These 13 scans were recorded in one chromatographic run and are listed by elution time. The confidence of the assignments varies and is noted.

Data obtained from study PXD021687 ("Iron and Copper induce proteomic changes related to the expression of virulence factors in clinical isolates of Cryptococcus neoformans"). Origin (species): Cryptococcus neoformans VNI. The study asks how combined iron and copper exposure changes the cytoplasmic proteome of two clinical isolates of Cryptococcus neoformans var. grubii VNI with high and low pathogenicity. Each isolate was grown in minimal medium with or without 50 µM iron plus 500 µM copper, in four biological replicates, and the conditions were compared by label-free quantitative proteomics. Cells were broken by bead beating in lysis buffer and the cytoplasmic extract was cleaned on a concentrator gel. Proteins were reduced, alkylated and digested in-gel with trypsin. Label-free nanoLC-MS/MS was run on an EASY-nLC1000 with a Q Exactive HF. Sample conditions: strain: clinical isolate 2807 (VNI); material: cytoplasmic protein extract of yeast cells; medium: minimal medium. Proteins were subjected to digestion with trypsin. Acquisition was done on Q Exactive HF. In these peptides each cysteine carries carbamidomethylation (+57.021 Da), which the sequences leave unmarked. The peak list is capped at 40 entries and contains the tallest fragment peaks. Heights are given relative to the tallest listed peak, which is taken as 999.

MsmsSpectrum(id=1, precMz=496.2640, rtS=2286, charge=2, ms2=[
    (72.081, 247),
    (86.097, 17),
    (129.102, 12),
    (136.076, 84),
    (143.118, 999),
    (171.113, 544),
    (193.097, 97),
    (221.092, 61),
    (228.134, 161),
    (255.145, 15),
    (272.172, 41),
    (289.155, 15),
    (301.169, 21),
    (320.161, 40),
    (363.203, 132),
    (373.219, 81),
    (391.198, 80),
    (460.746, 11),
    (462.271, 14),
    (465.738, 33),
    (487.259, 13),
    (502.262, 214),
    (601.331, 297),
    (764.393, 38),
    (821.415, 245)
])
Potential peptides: no reliable match
Precursor neutral mass: 990.513 Da

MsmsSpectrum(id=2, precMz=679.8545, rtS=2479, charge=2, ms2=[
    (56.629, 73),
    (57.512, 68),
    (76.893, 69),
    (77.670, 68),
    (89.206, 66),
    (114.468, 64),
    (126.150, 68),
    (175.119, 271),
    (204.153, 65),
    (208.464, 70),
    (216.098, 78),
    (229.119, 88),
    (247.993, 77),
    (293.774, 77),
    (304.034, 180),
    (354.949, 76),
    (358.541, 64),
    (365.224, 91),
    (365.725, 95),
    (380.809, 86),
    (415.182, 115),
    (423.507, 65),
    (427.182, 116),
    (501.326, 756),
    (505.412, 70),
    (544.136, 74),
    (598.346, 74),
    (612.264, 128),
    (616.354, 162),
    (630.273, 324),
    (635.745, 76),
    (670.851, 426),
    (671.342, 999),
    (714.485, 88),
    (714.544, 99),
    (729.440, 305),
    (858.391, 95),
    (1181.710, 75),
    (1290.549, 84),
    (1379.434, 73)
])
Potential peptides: unassigned
Precursor neutral mass: 1357.694 Da

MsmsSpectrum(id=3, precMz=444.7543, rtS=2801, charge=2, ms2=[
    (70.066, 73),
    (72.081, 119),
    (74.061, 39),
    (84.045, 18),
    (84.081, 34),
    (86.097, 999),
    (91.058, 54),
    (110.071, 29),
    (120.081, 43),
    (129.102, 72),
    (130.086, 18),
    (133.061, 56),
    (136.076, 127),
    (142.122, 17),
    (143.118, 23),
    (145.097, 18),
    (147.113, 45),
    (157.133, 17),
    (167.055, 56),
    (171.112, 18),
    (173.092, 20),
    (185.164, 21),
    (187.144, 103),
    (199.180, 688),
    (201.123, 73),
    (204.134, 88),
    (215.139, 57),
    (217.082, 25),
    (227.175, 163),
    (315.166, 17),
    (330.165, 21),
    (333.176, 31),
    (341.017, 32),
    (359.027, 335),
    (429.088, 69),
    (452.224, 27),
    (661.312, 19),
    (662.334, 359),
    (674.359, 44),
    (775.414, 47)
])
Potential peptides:
  LISELEGK | medium
Precursor neutral mass: 887.494 Da
Peak labels: {"86.097": "immonium L/I", "199.180": "a2", "662.334": "y6", "227.175": "b2", "204.134": "y2", "201.123": "int. IS", "129.102": "y1-H2O", "775.414": "y7", "147.113": "y1", "84.081": "immonium K-NH3", "333.176": "y3", "217.082": "int. SE", "330.165": "int. ISE", "130.086": "y1-NH3", "84.045": "immonium E-H2O", "315.166": "y3-H2O"}

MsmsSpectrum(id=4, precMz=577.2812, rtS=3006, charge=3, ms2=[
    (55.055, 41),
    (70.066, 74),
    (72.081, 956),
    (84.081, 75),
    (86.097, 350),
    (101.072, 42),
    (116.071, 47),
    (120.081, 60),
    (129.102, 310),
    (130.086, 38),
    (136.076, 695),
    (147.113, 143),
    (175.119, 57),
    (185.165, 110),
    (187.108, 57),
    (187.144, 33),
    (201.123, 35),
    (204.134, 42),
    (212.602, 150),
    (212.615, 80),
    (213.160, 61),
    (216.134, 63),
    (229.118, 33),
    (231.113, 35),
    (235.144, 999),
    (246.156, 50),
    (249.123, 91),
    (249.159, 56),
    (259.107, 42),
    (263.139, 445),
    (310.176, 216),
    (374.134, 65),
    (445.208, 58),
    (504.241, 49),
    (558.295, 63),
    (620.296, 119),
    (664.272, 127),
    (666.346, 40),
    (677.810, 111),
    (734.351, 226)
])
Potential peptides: unassigned
Precursor neutral mass: 1728.822 Da

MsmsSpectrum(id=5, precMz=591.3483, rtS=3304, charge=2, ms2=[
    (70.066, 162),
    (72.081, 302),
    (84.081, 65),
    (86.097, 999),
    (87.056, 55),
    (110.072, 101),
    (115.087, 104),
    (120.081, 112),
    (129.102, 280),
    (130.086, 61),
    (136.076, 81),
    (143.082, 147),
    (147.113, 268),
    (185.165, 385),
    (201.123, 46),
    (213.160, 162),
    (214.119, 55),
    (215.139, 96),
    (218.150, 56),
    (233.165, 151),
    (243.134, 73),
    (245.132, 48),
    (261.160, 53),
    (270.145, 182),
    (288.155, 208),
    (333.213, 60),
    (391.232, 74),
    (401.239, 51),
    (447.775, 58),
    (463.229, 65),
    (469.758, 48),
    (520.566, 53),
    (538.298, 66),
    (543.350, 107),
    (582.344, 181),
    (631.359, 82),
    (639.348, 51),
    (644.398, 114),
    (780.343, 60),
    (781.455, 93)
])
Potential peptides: no confident match
Precursor neutral mass: 1180.682 Da

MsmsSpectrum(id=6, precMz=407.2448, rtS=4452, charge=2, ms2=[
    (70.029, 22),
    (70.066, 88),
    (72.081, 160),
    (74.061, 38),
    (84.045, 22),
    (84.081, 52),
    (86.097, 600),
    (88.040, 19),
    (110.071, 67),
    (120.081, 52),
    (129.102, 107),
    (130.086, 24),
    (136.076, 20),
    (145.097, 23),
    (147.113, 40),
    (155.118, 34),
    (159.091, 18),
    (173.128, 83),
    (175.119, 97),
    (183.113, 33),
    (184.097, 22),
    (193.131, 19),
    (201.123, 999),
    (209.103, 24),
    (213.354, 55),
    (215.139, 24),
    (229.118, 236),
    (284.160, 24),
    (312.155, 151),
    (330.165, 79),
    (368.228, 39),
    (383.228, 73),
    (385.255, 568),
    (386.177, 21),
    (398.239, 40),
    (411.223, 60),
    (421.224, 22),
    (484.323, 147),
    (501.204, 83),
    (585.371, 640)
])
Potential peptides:
  DLTVPLR | medium
Precursor neutral mass: 812.475 Da
Peak labels: {"201.123": "a2", "585.371": "y5", "86.097": "immonium L/I", "385.255": "y3", "229.118": "b2", "72.081": "immonium V", "312.155": "b3-H2O", "484.323": "y4", "175.119": "y1", "70.066": "immonium P", "330.165": "b3", "411.223": "b4-H2O", "398.239": "precursor-H2O^2+", "368.228": "y3-NH3", "74.061": "immonium T", "215.139": "int. LT", "88.040": "a1"}

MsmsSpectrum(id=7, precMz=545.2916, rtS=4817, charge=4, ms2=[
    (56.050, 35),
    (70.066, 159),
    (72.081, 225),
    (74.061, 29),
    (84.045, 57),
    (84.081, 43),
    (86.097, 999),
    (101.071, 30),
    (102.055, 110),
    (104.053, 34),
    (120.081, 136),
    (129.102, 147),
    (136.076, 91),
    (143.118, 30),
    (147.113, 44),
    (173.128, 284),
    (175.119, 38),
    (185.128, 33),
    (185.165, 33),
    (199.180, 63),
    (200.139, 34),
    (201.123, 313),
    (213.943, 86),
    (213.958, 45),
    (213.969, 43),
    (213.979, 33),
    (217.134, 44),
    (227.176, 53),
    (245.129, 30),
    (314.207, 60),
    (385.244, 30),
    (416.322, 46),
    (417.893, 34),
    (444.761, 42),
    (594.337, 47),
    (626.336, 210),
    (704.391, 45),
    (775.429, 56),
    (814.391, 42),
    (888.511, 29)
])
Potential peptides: unidentified
Precursor neutral mass: 2177.137 Da

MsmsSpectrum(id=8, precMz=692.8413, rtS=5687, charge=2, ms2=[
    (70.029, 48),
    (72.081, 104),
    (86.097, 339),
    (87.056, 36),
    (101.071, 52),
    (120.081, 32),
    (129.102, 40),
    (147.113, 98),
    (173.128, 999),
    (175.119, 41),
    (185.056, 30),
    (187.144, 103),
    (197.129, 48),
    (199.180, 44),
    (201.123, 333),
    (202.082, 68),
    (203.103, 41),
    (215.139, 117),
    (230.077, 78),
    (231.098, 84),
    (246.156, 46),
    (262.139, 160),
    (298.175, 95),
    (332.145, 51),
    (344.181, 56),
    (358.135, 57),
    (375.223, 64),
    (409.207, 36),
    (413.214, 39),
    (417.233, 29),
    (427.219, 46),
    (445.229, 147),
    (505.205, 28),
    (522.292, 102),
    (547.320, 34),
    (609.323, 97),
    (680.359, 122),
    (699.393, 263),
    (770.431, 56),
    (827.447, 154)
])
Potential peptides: unknown
Precursor neutral mass: 1383.668 Da

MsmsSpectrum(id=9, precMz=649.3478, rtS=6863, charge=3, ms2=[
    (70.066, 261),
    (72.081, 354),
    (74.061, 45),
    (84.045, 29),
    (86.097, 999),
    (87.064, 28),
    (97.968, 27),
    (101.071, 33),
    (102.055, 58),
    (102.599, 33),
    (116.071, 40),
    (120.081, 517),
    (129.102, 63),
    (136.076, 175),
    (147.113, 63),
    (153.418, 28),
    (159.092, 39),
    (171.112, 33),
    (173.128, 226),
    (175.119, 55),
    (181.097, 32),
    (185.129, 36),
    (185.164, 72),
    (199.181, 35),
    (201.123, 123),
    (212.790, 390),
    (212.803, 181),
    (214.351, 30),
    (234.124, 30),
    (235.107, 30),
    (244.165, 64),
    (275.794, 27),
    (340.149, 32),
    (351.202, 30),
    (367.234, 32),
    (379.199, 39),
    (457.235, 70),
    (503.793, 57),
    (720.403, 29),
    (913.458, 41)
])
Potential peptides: no confident match
Precursor neutral mass: 1945.022 Da

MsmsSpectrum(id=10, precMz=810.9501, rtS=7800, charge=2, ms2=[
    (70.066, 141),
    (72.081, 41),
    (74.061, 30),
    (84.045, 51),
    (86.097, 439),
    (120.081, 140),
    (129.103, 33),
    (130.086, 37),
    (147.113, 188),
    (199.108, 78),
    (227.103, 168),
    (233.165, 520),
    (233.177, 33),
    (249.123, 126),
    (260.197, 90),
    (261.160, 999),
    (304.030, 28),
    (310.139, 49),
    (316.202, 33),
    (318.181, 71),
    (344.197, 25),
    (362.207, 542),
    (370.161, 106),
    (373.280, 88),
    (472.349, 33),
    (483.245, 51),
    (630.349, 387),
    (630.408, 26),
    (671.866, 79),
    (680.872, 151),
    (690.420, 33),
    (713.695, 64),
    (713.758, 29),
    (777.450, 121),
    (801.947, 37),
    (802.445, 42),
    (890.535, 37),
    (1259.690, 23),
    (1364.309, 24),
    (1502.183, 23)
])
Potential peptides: unidentified
Precursor neutral mass: 1619.886 Da

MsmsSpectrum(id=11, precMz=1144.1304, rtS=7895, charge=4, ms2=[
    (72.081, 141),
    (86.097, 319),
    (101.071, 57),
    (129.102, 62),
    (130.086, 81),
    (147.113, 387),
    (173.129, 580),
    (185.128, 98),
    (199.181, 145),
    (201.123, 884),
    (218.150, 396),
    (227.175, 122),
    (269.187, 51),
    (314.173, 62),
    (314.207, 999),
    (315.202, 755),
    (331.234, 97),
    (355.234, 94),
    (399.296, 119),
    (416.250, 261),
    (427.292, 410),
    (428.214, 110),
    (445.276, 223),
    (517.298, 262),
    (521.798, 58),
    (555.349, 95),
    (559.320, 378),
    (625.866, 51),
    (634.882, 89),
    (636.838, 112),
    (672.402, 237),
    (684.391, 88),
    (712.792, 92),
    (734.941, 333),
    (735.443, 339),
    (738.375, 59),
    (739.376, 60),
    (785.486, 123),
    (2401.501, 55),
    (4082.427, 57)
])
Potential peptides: unassigned
Precursor neutral mass: 4572.492 Da

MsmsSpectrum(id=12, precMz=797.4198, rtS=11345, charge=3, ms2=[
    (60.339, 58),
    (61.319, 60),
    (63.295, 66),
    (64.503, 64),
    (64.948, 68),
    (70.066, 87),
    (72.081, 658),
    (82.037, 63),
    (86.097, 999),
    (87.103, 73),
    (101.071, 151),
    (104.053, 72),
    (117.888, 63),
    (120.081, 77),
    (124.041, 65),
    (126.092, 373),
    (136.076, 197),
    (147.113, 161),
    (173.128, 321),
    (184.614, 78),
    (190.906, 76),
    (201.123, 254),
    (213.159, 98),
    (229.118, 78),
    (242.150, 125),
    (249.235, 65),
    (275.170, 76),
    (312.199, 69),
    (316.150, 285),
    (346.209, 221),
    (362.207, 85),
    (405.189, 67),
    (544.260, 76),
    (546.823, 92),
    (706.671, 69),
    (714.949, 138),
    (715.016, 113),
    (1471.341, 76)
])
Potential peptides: no peptide assigned
Precursor neutral mass: 2389.238 Da

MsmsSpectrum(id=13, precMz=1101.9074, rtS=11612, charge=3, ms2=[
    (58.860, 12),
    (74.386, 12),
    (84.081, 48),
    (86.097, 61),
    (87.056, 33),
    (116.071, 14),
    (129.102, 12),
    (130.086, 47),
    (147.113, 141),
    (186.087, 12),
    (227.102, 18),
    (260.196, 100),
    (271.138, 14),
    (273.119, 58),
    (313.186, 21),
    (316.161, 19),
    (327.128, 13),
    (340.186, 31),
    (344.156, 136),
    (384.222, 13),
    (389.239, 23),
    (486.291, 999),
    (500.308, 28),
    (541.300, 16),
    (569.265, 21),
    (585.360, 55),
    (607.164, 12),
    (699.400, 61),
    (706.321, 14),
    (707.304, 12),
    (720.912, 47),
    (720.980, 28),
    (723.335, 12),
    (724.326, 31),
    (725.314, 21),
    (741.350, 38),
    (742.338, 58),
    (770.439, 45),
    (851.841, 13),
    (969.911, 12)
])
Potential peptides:
  IVSDSVENNEGAPTPMLSINGLGLKALEGHIK | very low
Precursor neutral mass: 3302.700 Da
Peak labels: {"147.113": "y1", "260.196": "y2", "86.097": "immonium L/I", "84.081": "immonium K-NH3", "130.086": "y1-NH3", "87.056": "immonium N", "340.186": "y6-NH3^2+", "384.222": "y7^2+", "129.102": "y1-H2O"}